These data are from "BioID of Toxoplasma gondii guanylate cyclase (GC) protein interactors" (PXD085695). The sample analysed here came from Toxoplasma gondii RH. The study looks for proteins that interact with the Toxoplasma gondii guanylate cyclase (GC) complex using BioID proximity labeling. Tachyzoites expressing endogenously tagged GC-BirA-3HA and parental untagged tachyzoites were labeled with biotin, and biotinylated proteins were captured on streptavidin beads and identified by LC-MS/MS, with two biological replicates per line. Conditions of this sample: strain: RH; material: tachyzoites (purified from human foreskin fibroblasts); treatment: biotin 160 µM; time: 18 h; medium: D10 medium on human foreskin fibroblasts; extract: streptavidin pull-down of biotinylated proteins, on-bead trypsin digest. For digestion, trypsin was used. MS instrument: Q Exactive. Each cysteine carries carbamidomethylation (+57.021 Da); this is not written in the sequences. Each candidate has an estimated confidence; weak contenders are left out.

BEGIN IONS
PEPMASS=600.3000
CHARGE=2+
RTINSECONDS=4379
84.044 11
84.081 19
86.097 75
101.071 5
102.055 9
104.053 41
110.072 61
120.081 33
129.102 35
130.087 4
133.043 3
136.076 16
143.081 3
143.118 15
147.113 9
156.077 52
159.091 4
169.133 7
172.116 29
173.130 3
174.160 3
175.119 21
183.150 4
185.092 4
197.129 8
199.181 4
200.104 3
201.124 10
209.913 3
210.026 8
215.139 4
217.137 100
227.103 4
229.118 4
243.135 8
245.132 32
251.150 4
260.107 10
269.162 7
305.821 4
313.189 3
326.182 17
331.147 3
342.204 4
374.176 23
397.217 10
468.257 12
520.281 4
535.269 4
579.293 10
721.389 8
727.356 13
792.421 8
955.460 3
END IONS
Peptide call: MLEVMQAAGLH (prob. 99%)
Mods: none; Bonds covered: 8 of 10; Protein: Succinate--CoA ligase [ADP-forming] subunit alpha, mitochondrial (BN1205_084010, B9PTH6); Residues: 323-333; Protein's organism: Toxoplasma gondii; Precursor neutral mass: 1198.585 Da; Order not fixed by the main ion series: M1-L2, M5-Q6
Marked peaks: 217.137 = a2; 86.097 = Imm-L/I; 110.072 = Imm-H; 156.077 = y1; 104.053 = Imm-M; 245.132 = b2; 374.176 = b3; 326.182 = y3; 727.356 = y7; 468.257 = y5; 84.044 = Imm-E-18; 579.293 = y6-17; 397.217 = y4; 260.107 = int. MQ; 201.124 = int. EV-28; 102.055 = Imm-E; 243.135 = int. LE; 269.162 = y2; 101.071 = Imm-Q; 342.204 = int. LEV; 251.150 = y2-18; 215.139 = int. LE-28; 229.118 = int. EV; 313.189 = int. AAGL; 200.104 = int. QA; 955.460 = y9; 143.081 = int. AA